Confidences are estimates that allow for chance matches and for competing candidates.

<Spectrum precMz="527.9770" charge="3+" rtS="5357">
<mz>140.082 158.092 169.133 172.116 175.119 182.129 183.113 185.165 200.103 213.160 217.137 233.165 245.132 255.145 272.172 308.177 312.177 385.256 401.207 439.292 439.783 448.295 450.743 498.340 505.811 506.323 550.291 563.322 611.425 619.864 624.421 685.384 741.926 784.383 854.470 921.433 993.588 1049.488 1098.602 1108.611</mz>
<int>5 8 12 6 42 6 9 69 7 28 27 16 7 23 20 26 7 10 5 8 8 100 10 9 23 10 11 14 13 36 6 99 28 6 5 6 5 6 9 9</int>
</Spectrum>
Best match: VLMLDDQRLLLPR [near certain]
Molecular formula: C70H124N20O19S; Monoisotopic mass: 1580.9072 Da; Matched intensity: 76%; Bond coverage: 11 of 12; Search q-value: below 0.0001; Protein: Glucosylceramidase (GBA1, F6WDY8); Protein's organism: Equus caballus
Fragment assignments: 158.09 [y1-NH3], 175.12 [y1], 185.17 [a2], 213.16 [b2], 217.14 [internal LM-CO], 245.13 [internal LM], 255.15 [y2-NH3], 272.17 [y2], 385.26 [y3], 439.78 [y7-NH3++], 448.30 [y7++], 498.34 [y4], 505.81 [y8++], 563.32 [y9++], 611.43 [y5], 619.86 [y10++], 685.38 [y11++], 741.93 [y12++], 993.59 [y8-NH3], 1108.61 [y9-NH3]

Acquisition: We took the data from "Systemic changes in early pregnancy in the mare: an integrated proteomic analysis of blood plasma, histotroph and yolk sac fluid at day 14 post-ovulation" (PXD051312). Source species: Equus caballus. The protein sample was treated with trypsin for digestion. Peptide fragmentation: HCD.